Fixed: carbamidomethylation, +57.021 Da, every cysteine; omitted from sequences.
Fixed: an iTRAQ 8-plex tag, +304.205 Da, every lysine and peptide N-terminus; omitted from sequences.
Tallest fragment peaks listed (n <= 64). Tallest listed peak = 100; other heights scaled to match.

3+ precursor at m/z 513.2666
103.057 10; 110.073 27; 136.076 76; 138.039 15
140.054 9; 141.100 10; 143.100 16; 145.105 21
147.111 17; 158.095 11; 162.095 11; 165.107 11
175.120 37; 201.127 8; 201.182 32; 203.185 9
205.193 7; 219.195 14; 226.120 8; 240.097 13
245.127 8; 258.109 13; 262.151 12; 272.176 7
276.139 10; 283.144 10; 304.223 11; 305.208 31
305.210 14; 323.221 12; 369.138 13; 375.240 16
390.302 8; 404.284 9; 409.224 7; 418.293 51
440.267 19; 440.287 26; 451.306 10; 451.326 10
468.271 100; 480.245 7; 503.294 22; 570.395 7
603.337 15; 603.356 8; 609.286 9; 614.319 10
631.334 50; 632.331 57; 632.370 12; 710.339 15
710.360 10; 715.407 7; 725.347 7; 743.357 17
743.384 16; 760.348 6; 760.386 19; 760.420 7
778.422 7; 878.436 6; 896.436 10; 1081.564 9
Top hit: YYFQEQLSR [0.99]
Chemical formula: C64[13C]7H104N17[15N]O20
Calculated monoisotopic mass: 1536.7879 Da
Precursor error: -6.5 ppm
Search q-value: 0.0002
Protein's organism: Arachis hypogaea
Stretches of unproven order: none
Annotation: y1+ 175.120, y2+ 262.151, y3+ 375.240, y4+ 503.294, y5+ 632.331, y6+ 760.386, b1+ 468.271, b2+ 631.334, b3+ 778.422, y1-NH3+ 158.095, y2-NH3+ 245.127, y5-H2O+ 614.319, y6-NH3+ 743.357, a1+ 440.287, a2+ 603.337, int(QE-H2O) 240.097, int(QE) 258.109, Imm-Y 136.076

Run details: The analysed material came from Arachis hypogaea. Experimental condition: run type: fraction series; material: shell; extract: high-pH reversed-phase peptide fraction; itraq channels: mixed treatment conditions. The digestion used trypsin. The instrument used was TripleTOF 5600.